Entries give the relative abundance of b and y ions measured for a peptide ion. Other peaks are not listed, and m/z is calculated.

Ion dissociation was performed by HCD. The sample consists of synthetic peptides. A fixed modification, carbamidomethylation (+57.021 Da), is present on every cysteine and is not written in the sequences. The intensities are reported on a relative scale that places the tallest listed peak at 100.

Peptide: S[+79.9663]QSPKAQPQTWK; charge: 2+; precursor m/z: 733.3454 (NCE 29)
147.113 25 y1
296.064 14 b2
333.192 47 y2
383.096 12 b3
434.240 35 y3
493.775 10 y8^2
542.301 97 y9^2
562.298 5 y4
567.253 4 b10^2
585.817 71 y10^2
649.846 27 y11^2
659.351 100 y5
679.281 3 b6
787.410 18 y6
807.340 18 b7
858.447 41 y7
986.542 12 y8
1032.451 4 b9
1083.595 72 y9
1133.499 6 b10
1170.627 10 y10
1319.578 2 b11

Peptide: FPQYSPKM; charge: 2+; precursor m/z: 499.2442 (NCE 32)
150.058 25 y1
245.128 15 b2
278.153 13 y2
373.187 9 b3
375.206 55 y3
425.710 100 y7^2
462.238 24 y4
536.250 5 b4
623.282 14 b5
625.301 30 y5
753.360 30 y6
850.413 31 y7

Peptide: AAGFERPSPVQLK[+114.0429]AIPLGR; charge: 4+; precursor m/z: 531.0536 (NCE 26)
143.081 29 b2
200.103 4 b3
221.642 13 y4^2
232.140 2 y2
345.224 3 y3
347.171 1 b4
434.772 6 y7^2
442.277 82 y4
457.230 2 b9^2
491.314 11 y8^2
499.272 2 b13^3
506.764 3 b10^2
522.951 2 b14^3
555.361 19 y5
560.646 2 b15^3
570.793 6 b11^2
592.348 7 y15^3
626.398 32 y6
632.315 2 b6
641.371 10 y16^3
653.404 3 y11^2
660.378 100 y17^3
684.057 25 y18^3
745.446 2 y13^2
748.404 4 b13^2
783.923 5 b14^2
816.400 2 b8
840.465 2 b15^2
868.536 8 y7
981.620 5 y8
1012.521 3 b10
1140.580 2 b11
1253.664 2 b12

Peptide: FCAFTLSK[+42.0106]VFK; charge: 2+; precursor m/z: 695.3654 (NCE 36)
147.113 21 y1
294.181 42 y2
308.106 100 b2
379.143 61 b3
393.250 28 y3
563.355 26 y4
650.387 68 y5
763.471 43 y6
864.519 85 y7
1011.587 82 y8
1082.625 98 y9
1242.655 8 y10

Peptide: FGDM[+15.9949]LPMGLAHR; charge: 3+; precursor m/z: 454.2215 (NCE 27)
156.593 4 y2^2
175.119 20 y1
192.111 8 y3^2
205.097 10 b2
248.653 6 y4^2
277.164 10 y5^2
312.178 18 y2
320.124 14 b3
342.684 3 y6^2
383.215 55 y3
391.211 40 y7^2
447.753 7 y8^2
467.159 19 b4
496.299 16 y4
521.270 5 y9^2
553.320 100 y5
578.784 4 y10^2
580.244 44 b5
607.294 19 y11^2
677.296 16 b6
684.361 32 y6
781.414 69 y7
865.358 10 b8
894.498 5 y8

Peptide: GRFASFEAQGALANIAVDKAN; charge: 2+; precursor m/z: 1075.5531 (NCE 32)
133.061 2 y1
214.130 10 b2
332.193 85 y3
361.198 3 b3
432.235 15 b4
447.220 76 y4
519.267 12 b5
526.251 29 b10^2
546.288 25 y5
561.770 54 b11^2
617.325 35 y6
618.312 49 b12^2
653.831 36 b13^2
666.336 18 b6
710.852 42 b14^2
730.409 11 y7
767.394 95 b15^2
795.378 51 b7
802.913 13 b16^2
844.452 13 y8
852.447 5 b17^2
866.416 27 b8
915.489 11 y9
974.008 6 b19^2
994.474 48 b9
1009.526 100 b20^2
1028.573 6 y10
1051.496 24 b10
1122.533 67 b11
1156.632 6 y12
1235.617 54 b12
1306.654 59 b13
1355.728 5 y14
1420.697 66 b14
1533.781 30 b15
1604.818 47 b16
1703.886 30 b17
1818.913 33 b18

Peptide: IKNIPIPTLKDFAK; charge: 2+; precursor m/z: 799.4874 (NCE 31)
147.113 11 y1
218.150 3 y2
242.186 26 b2
356.229 37 b3
365.218 5 y3
460.266 2 y8^2
469.313 22 b4
480.245 3 y4
565.334 6 y10^2
566.366 3 b5
608.340 3 y5
621.876 2 y11^2
678.898 3 y12^2
679.450 4 b6
721.424 3 y6
726.435 3 b13^2
742.945 10 y13^2
919.525 30 y8
1129.662 100 y10
1242.746 7 y11
1356.789 12 y12

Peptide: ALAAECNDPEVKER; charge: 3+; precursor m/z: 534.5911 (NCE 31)
175.119 6 y1
185.128 52 b2
256.166 19 b3
304.162 7 y2
327.203 2 b4
379.214 29 y6^2
432.257 11 y3
436.727 1 y7^2
493.749 6 y8^2
531.325 10 y4
573.764 36 y9^2
638.285 37 y10^2
660.367 4 y5
673.804 47 y11^2
709.322 100 y12^2
757.420 65 y6
765.865 3 y13^2
872.447 10 y7
986.490 11 y8
1146.521 7 y9
1275.563 2 y10

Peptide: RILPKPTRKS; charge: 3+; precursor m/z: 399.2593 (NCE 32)
106.050 1 y1
192.142 1 b3^2
234.145 2 y2
270.192 19 b2
294.677 21 y5^2
353.242 1 b6^2
383.277 92 b3
390.246 3 y3
480.329 3 b4
491.294 15 y4
588.346 100 y5
608.424 14 b5
716.441 4 y6
813.494 3 y7

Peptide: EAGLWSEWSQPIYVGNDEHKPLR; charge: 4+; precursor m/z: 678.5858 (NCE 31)
175.119 6 y1
201.087 3 b2
258.108 5 b3
325.708 2 y5^2
371.193 7 b4
385.256 28 y3
390.230 1 y6^2
504.765 1 y8^2
513.276 20 y13^3
513.351 11 y4
533.275 27 y9^2
557.272 9 b5
582.810 26 y10^2
644.304 4 b6
650.410 9 y5
664.341 77 y11^2
720.883 16 y12^2
769.410 100 y13^2
773.346 9 b7
779.452 5 y6
833.439 3 y14^2
876.955 7 y15^2
894.479 3 y7
959.426 4 b8
969.995 4 y16^2
1008.522 3 y8
1046.458 2 b9
1065.544 24 y9
1164.612 9 y10
1174.516 4 b10
1327.675 9 y11
1537.812 2 y13

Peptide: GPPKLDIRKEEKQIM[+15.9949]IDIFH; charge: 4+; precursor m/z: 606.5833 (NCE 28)
155.081 11 b2
156.077 28 y1
303.145 3 y2
416.229 3 y3
507.291 3 b13^3
531.256 3 y4
544.986 3 b14^3
568.303 5 y13^3
593.998 1 b15^3
605.998 100 y14^3
608.340 38 b6
644.340 4 y5
645.332 1 y10^2
670.035 3 b17^3
682.035 4 y16^3
696.404 1 b12^2
707.729 4 b18^3
724.733 4 y17^3
756.752 4 b19^3
757.084 49 y18^3
760.433 3 b13^2
791.376 3 y6

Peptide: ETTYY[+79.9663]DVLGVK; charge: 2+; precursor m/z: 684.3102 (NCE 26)
147.113 21 y1
231.098 10 b2
246.181 4 y2
303.203 44 y3
332.145 3 b3
416.287 17 y4
515.355 8 y5
518.741 62 y8^2
569.265 100 y9^2
619.789 6 y10^2
630.382 26 y6
873.412 94 y7
952.334 1 b7
1036.475 53 y8
1137.523 37 y9